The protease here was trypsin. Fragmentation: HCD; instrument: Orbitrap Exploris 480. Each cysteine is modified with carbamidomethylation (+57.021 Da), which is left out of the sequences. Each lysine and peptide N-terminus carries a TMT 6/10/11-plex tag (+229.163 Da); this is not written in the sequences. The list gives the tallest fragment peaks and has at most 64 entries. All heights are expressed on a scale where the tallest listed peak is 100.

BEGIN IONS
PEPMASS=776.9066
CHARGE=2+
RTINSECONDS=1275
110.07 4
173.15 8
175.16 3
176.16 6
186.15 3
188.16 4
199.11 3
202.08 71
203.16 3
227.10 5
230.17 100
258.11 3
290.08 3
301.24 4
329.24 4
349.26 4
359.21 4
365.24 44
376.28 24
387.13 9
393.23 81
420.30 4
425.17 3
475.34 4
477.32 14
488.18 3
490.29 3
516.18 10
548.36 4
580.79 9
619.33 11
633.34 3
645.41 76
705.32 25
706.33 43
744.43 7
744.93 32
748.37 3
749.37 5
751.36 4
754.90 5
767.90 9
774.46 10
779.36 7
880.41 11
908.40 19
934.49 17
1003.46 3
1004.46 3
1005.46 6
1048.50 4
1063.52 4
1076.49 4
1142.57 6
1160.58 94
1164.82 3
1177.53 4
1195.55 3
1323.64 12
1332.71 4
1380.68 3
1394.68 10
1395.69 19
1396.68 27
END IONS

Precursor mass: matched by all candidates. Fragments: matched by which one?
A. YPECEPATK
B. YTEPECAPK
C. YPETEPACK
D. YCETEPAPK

(A)
b and y ions with a match: 17 for A, 5 for B, 9 for C and 5 for D.

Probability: 0.99
Peak labels: 199.11 [internal-PE-CO]; 227.10 [internal-PE]; 230.17 [tag ion]; 290.08 [internal-EC]; 365.24 [a_1]; 376.28 [y_1]; 387.13 [internal-PEC]; 393.23 [b_1]; 477.32 [y_2]; 490.29 [b_2]; 516.18 [internal-PECE]; 548.36 [y_3]; 580.79 [y_8(2+)]; 619.33 [b_3]; 645.41 [y_4]; 751.36 [a_4]; 767.90 [precursor-H2O(2+)]; 774.46 [y_5]; 779.36 [b_4]; 880.41 [a_5]; 908.40 [b_5]; 934.49 [y_6]; 1005.46 [b_6]; 1048.50 [a_7]; 1063.52 [y_7]; 1076.49 [b_7]; 1142.57 [y_8-H2O]; 1160.58 [y_8]; 1177.53 [b_8]